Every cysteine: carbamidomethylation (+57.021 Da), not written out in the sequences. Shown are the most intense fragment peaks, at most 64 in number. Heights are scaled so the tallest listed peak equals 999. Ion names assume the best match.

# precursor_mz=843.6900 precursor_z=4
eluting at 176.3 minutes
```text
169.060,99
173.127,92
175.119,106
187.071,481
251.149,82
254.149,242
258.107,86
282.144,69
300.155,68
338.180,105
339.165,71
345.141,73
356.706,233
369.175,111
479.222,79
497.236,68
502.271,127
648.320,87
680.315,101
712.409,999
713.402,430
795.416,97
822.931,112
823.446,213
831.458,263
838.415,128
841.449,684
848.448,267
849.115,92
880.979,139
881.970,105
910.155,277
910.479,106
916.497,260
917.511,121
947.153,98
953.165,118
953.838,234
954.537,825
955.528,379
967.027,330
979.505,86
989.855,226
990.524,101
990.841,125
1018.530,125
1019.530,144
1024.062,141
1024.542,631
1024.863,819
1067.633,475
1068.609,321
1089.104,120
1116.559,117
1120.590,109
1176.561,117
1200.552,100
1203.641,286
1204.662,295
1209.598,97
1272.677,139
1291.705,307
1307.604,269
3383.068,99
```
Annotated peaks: 175.119 y(1), 502.271 y(5), 712.409 y(7), 356.706 y(7)++, 841.449 y(8), 954.537 y(9), 1067.633 y(10), 1204.662 y(11), 1291.705 y(12), 831.458 y(15)++, 880.979 y(16)++, 916.497 y(17)++, 967.027 y(18)++, 1089.104 y(20)++, 1203.641 y(22)++, 848.448 y(23)+++, 1024.542 y(28)+++, 187.071 b(2), 300.155 b(3), 823.446 y(8)-H2O, 822.931 y(15)-NH3++, 169.060 b(2)-H2O, 282.144 b(3)-H2O, 369.175 b(4)-H2O, 497.236 b(5)-H2O, 1176.561 b(11)-H2O, 1307.604 b(12)-H2O, 251.149 int LH, 258.107 int QE, 338.180 int ISH, 345.141 int SQE
Matches:
1. EGISQEALHTQMLTAVQEISHLIEPLANAAR isolated at M+1 (90%)
Mods: none | Monoisotopic mass: 3369.7351 Da | Explained intensity: 60% | Bond coverage: 17 of 30 | Protein: Talin-1 (TLN1, Q9Y490) | Position in protein: 1691-1721 | Measured neutral mass: 3370.731 Da (M+1 peak) | Order not fixed by the main ion series: E1-G2, S4-L8, T10-Q11, M12-L13, Q17-I19, P25-L26, A27-A30

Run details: The sample under study is from Homo sapiens. The sample: material: monocyte culture supernatant (secretome); method: SDS-PAGE in-gel digest, nanoLC-MS/MS Q Exactive HCD, label-free. The enzyme used for digestion was trypsin. Fragmentation | HCD.